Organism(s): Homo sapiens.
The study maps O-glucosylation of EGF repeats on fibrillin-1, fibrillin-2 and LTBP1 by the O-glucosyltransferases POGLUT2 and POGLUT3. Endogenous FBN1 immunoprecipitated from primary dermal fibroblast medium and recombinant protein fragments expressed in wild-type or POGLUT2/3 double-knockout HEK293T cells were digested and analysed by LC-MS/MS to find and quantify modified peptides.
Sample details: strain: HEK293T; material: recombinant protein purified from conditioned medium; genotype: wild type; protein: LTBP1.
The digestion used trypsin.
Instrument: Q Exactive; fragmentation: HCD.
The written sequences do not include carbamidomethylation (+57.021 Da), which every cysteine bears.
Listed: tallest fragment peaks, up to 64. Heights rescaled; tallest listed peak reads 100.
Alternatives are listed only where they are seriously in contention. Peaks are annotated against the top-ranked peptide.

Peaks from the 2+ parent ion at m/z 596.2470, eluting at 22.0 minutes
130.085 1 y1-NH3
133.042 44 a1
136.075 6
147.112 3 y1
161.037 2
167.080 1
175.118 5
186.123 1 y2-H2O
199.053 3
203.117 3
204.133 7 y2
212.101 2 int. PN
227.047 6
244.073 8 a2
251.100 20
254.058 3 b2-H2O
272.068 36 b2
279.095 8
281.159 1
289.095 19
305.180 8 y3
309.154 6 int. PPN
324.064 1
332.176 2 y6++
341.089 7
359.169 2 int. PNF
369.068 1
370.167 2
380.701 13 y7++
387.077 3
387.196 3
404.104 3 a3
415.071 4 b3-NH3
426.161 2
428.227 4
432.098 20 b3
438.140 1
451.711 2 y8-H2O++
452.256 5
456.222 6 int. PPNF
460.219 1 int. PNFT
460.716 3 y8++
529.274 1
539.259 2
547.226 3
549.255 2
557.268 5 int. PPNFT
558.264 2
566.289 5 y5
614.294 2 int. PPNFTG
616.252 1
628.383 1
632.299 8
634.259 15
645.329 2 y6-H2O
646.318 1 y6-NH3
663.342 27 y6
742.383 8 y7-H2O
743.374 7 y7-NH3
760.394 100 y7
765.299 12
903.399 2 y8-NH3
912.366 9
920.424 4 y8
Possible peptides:
  CQ[Ammonia-loss]CPPNFTGK | 0.90
Modified residues: ammonia loss on Q2
Chemical formula: C50H74N14O16S2
Monoisotopic mass: 1190.4849 Da
Share of listed intensity explained: 68%
Bonds covered: 7 of 9
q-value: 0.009
Protein: Latent-transforming growth factor beta-binding protein 1 (LTBP1, Q14766)
Location: 419-428
Taxon: Homo sapiens
Observed mass: 1190.479 Da
Order not shown by the fragments: C1-Q2, N6-F7